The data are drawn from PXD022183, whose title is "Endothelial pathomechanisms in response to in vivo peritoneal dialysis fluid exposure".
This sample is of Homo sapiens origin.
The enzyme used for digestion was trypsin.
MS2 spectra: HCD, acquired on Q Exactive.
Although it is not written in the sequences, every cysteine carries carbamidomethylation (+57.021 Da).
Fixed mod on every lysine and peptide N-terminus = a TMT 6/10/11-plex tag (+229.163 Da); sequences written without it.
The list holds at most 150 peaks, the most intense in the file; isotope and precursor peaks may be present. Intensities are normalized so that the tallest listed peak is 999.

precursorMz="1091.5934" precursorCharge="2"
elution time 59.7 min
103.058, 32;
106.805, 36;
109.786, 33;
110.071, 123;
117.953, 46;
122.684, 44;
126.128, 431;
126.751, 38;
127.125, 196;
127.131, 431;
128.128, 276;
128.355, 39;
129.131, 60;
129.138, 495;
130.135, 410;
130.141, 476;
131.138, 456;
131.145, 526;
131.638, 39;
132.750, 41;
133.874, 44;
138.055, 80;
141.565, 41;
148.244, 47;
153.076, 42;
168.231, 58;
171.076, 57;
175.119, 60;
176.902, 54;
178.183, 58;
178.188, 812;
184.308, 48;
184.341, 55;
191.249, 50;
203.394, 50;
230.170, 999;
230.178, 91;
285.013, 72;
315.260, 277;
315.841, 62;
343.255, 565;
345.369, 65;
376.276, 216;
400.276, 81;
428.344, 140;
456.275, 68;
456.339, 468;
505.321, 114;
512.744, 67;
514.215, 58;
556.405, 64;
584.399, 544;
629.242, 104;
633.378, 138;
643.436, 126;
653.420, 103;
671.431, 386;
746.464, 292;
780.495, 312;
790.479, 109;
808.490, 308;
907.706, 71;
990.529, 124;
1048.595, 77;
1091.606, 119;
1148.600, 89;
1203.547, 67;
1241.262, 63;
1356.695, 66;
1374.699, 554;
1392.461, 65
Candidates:
* LIQSHPESAEDLQEK	0.99
Bonds covered: 11 of 14
Order not fixed by the main ion series: P6-E7, S8-A9, E10-D11
Labelled peaks: imm H 110.071, reporter ion 126.128, reporter ion 127.125, reporter ion 127.131, reporter ion 128.128, reporter ion 129.131, reporter ion 129.138, reporter ion 130.135, reporter ion 130.141, reporter ion 131.138, reporter ion 131.145, cleaved tag 230.170, a1 315.260, b1 343.255, y1 376.276, a2 428.344, b2 456.339, y2 505.321, PESAE internal 514.215, a3 556.405, b3 584.399, PESAED internal 629.242, y3 633.378, a4 643.436, b4-H2O 653.420, b4 671.431, y4 746.464, a5 780.495, b5-H2O 790.479, b5 808.490, y6 990.529, y8 1148.600, y10-H2O 1356.695, y10 1374.699